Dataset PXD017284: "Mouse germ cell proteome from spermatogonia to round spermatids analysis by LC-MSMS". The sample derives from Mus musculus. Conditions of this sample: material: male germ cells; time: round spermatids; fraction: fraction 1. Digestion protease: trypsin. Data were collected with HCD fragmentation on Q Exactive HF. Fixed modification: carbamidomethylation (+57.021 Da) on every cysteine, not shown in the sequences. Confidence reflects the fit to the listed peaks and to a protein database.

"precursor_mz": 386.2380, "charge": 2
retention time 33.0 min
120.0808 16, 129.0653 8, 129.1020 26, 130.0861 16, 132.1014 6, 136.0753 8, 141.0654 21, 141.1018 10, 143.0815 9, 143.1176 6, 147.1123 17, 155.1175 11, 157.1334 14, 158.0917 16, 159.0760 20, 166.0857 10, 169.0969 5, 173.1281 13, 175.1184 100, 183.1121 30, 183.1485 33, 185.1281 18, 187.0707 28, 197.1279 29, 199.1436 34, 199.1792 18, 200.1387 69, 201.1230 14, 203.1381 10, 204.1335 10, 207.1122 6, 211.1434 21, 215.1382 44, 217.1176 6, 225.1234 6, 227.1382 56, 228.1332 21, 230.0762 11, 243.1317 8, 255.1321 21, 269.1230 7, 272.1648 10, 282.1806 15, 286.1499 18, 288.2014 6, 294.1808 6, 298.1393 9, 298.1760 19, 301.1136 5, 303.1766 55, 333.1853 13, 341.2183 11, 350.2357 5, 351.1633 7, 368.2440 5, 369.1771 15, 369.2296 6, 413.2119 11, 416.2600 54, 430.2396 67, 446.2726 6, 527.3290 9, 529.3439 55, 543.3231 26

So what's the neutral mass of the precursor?
770.461 Da, obtained as 2 × (m/z − 1.00728).

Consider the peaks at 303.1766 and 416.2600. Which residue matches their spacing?
Peak-to-peak difference 113.0834; matches leucine or isoleucine (L/I), residue mass 113.0841.

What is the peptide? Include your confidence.
- ELLIAGR, very likely

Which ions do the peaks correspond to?
158.0917 (y1-17), 175.1184 (y1), 215.1382 (a2), 225.1234 (b2-18), 243.1317 (b2), 286.1499 (y3-17), 303.1766 (y3), 416.2600 (y4), 529.3439 (y5)

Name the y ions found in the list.
y1, y3, y4 and y5.

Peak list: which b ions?
b2.

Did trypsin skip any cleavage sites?
Zero missed sites.

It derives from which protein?
Solute carrier family 5 member 4A (Slc5a4a, Q9ET37), residues 421 to 427.